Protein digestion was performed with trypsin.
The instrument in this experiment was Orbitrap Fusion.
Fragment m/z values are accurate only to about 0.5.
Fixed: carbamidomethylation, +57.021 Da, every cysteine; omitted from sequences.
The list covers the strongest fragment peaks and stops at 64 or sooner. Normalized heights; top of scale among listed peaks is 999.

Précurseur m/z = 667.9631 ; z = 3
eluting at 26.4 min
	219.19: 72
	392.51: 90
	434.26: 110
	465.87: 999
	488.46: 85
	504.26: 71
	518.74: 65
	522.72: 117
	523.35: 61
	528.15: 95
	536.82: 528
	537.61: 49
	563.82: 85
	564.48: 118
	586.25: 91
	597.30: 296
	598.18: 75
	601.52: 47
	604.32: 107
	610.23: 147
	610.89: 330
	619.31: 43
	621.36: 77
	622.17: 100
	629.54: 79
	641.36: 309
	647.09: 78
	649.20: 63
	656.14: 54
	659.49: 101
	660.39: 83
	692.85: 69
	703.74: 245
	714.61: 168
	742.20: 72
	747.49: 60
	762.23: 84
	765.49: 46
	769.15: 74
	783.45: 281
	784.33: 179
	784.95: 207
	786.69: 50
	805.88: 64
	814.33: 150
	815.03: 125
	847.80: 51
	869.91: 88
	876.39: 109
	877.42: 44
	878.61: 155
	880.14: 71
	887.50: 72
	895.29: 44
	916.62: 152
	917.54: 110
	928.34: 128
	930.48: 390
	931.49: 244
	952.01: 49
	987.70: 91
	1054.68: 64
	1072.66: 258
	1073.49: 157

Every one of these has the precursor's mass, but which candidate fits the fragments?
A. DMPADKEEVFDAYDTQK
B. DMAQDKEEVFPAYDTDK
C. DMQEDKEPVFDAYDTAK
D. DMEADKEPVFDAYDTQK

Selected: C, DMQEDKEPVFDAYDTAK.

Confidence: 0.99
Marked peaks: 434.26 y4 | 597.30 y5 | 783.45 y7 | 392.51 y7^2+ | 930.48 y8 | 465.87 y8^2+ | 563.82 y10^2+ | 814.33 y14^2+ | 878.61 y15^2+ | 586.25 y15^3+ | 504.26 b4 | 876.39 b7 | 1072.66 b9 | 536.82 b9^2+ | 610.23 b10^2+ | 703.74 b12^2+ | 784.95 b13^2+ | 928.34 b16^2+ | 219.19 a2 | 598.18 y5 isotope | 784.33 y7 isotope | 877.42 b7 isotope | 931.49 y8 isotope | 1073.49 b9 isotope